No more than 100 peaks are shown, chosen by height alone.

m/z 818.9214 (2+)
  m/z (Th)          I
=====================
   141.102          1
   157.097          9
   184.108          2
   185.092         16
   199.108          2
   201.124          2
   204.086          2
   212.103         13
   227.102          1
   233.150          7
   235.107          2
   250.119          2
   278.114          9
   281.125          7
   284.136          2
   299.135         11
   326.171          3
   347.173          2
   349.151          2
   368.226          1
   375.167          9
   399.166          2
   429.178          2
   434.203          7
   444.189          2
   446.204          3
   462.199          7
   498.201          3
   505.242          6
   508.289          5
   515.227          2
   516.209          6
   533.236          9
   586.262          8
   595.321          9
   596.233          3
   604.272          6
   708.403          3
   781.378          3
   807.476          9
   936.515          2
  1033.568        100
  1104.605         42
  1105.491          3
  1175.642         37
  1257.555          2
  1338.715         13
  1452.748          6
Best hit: SPNYAAPEVISGRLY
ID confidence: 0.99
Runners-up: none in contention
Modified residues: none
Elemental formula: C74H113N19O23
Calculated mass: 1635.8257 Da
Matched intensity: 92%
Cleavages seen: 10 of 14
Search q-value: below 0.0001
Order not fixed by the main ion series: S1-P2, G12-Y15
Ions assigned: y4 508.289; y5 +S 595.321; y6 +I 708.403; y7 +V 807.476; y8 +E 936.515; y9 +P 1033.568; y10 +A 1104.605; y11 +A 1175.642; y12 +Y 1338.715; y13 +N 1452.748; b2 +SP 185.092; b3 +N 299.135; b4 +Y 462.199; b5 +A 533.236; b6 +A 604.272; b3-H2O 281.125; b4-H2O 444.189; b5-H2O 515.227; b5-NH3 516.209; b6-H2O 586.262; a2 157.097; a4 434.203; a5 505.242; int(PN-CO) 184.108; int(PE-CO) 199.108; int(IS) 201.124; int(PN) 212.103; int(PE) 227.102; int(YA) 235.107; int(NY-CO) 250.119; int(NY) 278.114; int(PEV) 326.171; int(NYA) 349.151; int(PNY) 375.167; int(PNYA) 446.204

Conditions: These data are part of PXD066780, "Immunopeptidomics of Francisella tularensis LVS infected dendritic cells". Proteolytic digestion was not part of the sample preparation. The data come from Q Exactive.